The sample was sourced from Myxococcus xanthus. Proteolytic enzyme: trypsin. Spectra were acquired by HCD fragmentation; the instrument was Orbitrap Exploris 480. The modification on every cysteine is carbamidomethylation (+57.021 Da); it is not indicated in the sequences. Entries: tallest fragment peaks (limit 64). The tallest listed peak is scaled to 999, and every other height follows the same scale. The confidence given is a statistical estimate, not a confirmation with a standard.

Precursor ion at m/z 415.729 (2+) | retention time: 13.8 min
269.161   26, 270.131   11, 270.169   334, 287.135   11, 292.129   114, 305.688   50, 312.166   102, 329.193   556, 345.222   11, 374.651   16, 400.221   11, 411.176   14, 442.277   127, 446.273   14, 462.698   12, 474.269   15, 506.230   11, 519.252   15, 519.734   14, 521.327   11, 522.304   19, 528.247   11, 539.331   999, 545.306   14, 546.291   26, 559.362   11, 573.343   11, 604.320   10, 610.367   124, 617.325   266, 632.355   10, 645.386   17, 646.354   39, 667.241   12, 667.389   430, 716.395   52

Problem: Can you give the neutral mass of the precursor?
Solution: By the relation M = (m/z − 1.00728) × 2, M is 829.443 Da.

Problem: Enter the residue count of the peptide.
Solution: Residues: 8.

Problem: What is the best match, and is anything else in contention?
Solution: YGAPLPGR (99%)

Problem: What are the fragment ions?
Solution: y5 at 539.33; y3 at 329.19; y7 at 667.39; y5^2 at 270.17; y4 at 442.28; y6 at 610.37; b3 at 292.13; y3-NH3 at 312.17; y6^2 at 305.69; y5-NH3 at 522.30

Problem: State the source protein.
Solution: diguanylate cyclase (HNV28_36875, A0A7Y4IR32), residues 458 to 465 (shared; other genes: 1).

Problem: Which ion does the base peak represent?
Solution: Peak m/z 539.331 -> y5: the last 5 residues (PLPGR), charge 1+.

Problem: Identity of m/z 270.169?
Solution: The peak at m/z 270.169 belongs to y5^2, i.e. the last 5 residues (PLPGR), charge 2+.